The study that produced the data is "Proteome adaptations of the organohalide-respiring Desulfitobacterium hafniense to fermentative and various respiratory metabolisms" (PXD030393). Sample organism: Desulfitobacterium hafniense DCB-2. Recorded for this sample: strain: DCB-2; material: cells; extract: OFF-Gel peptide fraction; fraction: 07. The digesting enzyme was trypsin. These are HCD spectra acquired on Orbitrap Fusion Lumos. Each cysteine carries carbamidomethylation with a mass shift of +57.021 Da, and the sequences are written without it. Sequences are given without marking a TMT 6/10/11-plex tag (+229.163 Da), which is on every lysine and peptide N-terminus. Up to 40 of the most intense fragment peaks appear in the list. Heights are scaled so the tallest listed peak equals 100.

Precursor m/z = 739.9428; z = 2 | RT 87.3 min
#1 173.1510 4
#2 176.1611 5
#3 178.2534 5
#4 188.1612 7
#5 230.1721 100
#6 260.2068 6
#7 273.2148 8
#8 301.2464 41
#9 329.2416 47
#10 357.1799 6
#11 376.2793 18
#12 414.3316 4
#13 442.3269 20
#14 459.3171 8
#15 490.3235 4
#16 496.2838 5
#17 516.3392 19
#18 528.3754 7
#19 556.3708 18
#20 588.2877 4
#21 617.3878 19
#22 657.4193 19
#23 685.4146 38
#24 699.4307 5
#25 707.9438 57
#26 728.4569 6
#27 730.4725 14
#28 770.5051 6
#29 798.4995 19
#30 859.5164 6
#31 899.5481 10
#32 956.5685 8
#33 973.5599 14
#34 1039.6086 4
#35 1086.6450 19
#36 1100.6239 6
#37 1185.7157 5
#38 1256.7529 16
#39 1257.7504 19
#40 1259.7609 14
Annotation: y1 = 376.2793 | b1 = 329.2416 | b2 = 442.3269 | b3 = 556.3708 | b4 = 685.4146 | b5 = 798.4995 | b6 = 899.5481 | b7 = 956.5685 | y2-CH4SO = 459.3171 | y3-CH4SO = 516.3392 | y4-CH4SO = 617.3878 | y5-CH4SO = 730.4725 | y6-CH4SO = 859.5164 | y7-CH4SO = 973.5599 | y8-CH4SO = 1086.6450 | b8-CH4SO = 1039.6086 | a1 = 301.2464 | a2 = 414.3316 | a3 = 528.3754 | a4 = 657.4193 | a5 = 770.5051 | precursor-CH4SO++ = 707.9438 | int(LNE) = 357.1799 | tag ion = 230.1721
Assignment: VLNELTGM[Oxidation]K
Reliability: 99%
Modifications: oxidation on M8
Precursor mass error: +8.8 ppm
Explained intensity: 81%
Protein match: Uncharacterized protein (Dhaf_1484, B8FP11)
Position in protein: 17-25
Measured neutral mass: 1477.871 Da